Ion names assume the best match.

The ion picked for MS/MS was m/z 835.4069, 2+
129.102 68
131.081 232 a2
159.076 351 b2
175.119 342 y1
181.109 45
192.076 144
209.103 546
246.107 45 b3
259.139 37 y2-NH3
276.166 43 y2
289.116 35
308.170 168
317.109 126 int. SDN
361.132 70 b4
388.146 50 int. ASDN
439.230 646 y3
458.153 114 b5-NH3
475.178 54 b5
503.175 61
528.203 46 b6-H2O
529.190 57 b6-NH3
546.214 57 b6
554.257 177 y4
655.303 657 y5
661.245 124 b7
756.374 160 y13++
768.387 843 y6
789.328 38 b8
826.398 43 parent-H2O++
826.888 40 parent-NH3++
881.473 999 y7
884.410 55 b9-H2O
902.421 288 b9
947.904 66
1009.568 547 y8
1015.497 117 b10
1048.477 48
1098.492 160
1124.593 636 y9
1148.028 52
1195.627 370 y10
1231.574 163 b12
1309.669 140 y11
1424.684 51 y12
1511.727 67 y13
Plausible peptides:
1. SASDNADKLITDYTR [99%]
Molecular formula: C69H112N20O28
Calculated monoisotopic mass: 1668.7955 Da
Error: +2.2 ppm
Cleavages seen: 13 of 14
Observed mass: 1668.799 Da
Order not fixed by the main ion series: S1-A2

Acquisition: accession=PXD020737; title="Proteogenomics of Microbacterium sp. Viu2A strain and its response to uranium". Sampled organism(s): Microbacterium sp. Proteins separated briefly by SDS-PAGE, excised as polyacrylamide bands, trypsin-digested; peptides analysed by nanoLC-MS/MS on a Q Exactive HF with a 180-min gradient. Conditions of this sample: strain: Viu2A. The digesting enzyme was trypsin. Mass spectrometer used: Q Exactive HF.